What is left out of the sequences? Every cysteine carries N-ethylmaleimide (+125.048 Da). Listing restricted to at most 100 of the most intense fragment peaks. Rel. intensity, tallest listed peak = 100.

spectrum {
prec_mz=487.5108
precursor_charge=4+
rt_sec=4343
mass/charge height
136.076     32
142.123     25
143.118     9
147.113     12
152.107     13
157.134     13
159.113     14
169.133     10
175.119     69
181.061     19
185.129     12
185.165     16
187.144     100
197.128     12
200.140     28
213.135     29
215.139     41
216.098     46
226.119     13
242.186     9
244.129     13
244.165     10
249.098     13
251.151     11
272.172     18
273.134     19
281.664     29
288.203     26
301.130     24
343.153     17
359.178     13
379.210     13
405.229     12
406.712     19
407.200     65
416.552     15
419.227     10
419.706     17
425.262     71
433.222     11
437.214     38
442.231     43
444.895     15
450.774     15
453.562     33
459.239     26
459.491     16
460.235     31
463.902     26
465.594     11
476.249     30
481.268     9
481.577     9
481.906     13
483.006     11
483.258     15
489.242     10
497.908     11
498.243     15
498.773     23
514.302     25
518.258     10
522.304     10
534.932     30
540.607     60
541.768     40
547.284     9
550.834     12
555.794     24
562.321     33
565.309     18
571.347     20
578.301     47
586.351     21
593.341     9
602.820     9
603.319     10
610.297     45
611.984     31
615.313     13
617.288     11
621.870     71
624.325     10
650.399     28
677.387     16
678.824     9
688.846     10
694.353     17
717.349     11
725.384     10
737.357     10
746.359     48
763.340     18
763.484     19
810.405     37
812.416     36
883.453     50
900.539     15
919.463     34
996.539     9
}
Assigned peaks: 175.119 is y1, 288.203 is y2, 425.262 is y3, 213.135 is y3^2, 562.321 is y4, 281.664 is y4^2, 725.384 is y5, 812.416 is y6, 406.712 is y6^2, 883.453 is y7, 442.231 is y7^2, 996.539 is y8, 498.773 is y8^2, 555.794 is y9^2, 624.325 is y10^2, 416.552 is y10^3, 688.846 is y11^2, 746.359 is y12^2, 497.908 is y12^3, 810.405 is y13^2, 540.607 is y13^3, 578.301 is y14^3, 611.984 is y15^3, 459.239 is y15^4, 215.139 is b2, 571.347 is b5, 419.227 is b7^2, 476.249 is b8^2, 379.210 is b10^3, 433.222 is y7-18^2, 547.284 is y9-17^2, 615.313 is y10-18^2, 737.357 is y12-18^2, 197.128 is b2-18, 602.820 is b11-18^2, 187.144 is a2, 483.006 is prec-18^4, 483.258 is prec-17^4, 157.134 is internal-IA-28, 185.129 is internal-IA, 242.186 is internal-IK, 244.129 is internal-KD, 251.151 is internal-HI, 273.134 is internal-YH-28, 301.130 is internal-YH, 136.076 is immonium Y, 459.491 is y15^4+i, 498.243 is y12^3+i, 603.319 is b11-18^2+i
Leading candidate: LTIKDEHNIASYHHIR
Estimated confidence: 0.99
Alternatives: nothing close
Formula: C86H135N27O25
Calculated monoisotopic mass: 1946.0122 Da
Error: +0.9 ppm
Explained intensity: 54%
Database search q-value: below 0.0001
Probably mixed in: AGIHYPQEKFDR (3+, m/z 487.58): 437.214 is y3, 565.309 is y4, 694.353 is y5, 919.463 is y7

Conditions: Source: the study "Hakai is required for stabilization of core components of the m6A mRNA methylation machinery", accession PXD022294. The origin of the sample is Drosophila melanogaster. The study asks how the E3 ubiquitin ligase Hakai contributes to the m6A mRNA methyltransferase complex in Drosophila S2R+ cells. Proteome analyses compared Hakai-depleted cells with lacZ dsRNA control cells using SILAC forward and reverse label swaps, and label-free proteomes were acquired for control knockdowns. Conditions of this sample: strain: S2R+; material: cells; genotype: control knockdown (lacZ dsRNA). The protease here was trypsin. Instrument used: Q Exactive Plus. Fragmentation used: HCD.